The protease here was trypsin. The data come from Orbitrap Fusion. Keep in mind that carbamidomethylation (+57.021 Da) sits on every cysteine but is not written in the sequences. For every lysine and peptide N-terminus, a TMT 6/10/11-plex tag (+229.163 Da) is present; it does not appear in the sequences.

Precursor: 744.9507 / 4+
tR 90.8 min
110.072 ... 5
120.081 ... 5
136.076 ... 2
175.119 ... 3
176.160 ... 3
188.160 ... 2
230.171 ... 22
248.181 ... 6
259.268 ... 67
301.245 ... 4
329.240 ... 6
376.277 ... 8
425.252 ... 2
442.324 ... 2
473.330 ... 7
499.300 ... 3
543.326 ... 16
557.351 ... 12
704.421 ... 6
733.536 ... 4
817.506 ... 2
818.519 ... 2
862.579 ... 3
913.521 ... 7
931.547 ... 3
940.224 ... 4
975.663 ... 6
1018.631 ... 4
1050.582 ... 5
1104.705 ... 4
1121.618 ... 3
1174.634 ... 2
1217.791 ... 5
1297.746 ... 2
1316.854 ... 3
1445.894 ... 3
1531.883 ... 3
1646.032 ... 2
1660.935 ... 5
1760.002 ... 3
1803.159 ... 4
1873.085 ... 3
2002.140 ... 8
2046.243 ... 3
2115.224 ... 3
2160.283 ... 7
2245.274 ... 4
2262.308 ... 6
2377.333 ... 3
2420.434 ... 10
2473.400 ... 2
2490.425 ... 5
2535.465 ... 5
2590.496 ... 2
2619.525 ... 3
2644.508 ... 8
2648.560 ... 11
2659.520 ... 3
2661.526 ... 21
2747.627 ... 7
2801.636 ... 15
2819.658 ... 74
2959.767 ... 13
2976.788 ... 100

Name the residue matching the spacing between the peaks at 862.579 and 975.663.
Subtraction gives 113.084, which matches the residue mass of leucine or isoleucine (L/I) (113.084).

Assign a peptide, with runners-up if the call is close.
VIDFINNEKEVLEIEKK
Posterior probability: 99%

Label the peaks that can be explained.
120.081	F immonium
230.171	cleaved tag
301.245	a1+
329.240	b1+
376.277	y1+
442.324	b2+
557.351	b3+
704.421	b4+
733.536	y2+
817.506	b5+
862.579	y3+
931.547	b6+
975.663	y4+
1104.705	y5+
1174.634	b8+
1217.791	y6+
1316.854	y7+
1445.894	y8+
1531.883	b9+
1660.935	b10+
1760.002	b11+
1803.159	y9+
1873.085	b12+
2002.140	b13+
2046.243	y11+
2115.224	b14+
2160.283	y12+
2420.434	y14+
2535.465	y15+
2648.560	y16+
2976.788	precursor+

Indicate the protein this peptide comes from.
Lon protease 1 (lon1, P37945), residues 194 to 210.

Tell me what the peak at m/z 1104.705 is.
At m/z 1104.705: y5+, corresponding to the last 5 residues (EIEKK), charge 1+.